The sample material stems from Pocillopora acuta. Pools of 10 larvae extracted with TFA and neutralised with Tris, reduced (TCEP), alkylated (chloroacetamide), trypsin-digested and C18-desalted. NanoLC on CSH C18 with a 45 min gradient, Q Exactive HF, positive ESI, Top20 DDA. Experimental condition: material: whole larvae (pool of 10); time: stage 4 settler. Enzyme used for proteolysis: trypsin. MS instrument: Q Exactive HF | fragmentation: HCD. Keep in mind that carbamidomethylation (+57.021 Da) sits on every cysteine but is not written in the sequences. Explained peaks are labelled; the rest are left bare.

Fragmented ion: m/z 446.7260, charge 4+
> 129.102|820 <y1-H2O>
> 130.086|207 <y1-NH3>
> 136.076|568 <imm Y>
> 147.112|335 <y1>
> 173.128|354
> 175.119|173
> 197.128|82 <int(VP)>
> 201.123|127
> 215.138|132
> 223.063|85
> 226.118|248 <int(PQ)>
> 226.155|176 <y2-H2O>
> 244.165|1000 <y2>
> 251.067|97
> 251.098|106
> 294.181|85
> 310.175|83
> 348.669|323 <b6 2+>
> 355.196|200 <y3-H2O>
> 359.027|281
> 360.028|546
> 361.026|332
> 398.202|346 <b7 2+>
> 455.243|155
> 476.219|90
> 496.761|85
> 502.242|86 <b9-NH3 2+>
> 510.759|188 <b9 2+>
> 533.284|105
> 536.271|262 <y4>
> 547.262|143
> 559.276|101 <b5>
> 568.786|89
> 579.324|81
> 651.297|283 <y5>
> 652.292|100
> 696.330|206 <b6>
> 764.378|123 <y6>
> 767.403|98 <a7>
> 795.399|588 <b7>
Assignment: KSDDIHVPQLDYEPK (99%)
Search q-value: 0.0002; Protein: Uncharacterized protein (pdam_00015710, A0A3M6TVH5); Order not fixed by the main ion series: K1-I5, P8-Q9, Y12-E13